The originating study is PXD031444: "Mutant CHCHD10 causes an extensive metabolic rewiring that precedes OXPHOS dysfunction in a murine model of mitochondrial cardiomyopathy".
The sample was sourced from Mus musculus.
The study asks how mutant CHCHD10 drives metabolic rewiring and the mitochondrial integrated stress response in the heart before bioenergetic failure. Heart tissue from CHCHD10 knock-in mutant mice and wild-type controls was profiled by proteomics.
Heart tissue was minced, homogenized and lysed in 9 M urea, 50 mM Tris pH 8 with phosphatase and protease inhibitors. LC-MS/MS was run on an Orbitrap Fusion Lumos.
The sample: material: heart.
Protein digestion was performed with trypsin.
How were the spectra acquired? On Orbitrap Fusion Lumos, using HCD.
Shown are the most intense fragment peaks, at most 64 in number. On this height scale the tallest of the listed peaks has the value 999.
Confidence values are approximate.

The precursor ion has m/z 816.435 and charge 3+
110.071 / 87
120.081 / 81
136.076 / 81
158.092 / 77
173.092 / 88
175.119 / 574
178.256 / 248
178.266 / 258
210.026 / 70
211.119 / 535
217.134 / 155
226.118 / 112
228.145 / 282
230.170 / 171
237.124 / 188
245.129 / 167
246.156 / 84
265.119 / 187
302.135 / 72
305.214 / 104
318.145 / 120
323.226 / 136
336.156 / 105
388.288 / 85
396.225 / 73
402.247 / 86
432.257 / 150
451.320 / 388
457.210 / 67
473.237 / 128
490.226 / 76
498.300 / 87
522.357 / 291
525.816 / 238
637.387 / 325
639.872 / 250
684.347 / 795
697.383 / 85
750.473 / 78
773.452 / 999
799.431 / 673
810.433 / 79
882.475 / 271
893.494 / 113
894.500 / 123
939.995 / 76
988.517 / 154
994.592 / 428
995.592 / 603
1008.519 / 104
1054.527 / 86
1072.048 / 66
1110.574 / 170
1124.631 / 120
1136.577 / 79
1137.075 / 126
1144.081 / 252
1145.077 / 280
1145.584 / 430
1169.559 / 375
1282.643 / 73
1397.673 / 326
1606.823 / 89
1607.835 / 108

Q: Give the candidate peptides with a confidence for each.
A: ARPFPDGLAEDIDK[TMTpro]GEVSAR
Estimated probability: 99%

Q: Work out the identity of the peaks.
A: 684.347 [b6], 175.119 [y1], 211.119 [b2-17], 1169.559 [b11], 1397.673 [b13], 228.145 [b2], 882.475 [y14^2], 639.872 [y9^2], 525.816 [y7^2], 1110.574 [y18^2], 988.517 [y16^2], 432.257 [y4], 305.214 [tag ion], 1008.519 [b16^2], 1054.527 [b10], 697.383 [y10^2], 246.156 [y2], 120.081 [imm F], 810.433 [parent-18^3], 158.092 [y1-17], 939.995 [y15^2], 1282.643 [b12], 457.210 [PFPD internal]

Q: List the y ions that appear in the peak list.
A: y1, y2, y4, y7, y9, y10, y14, y15, y16 and y18.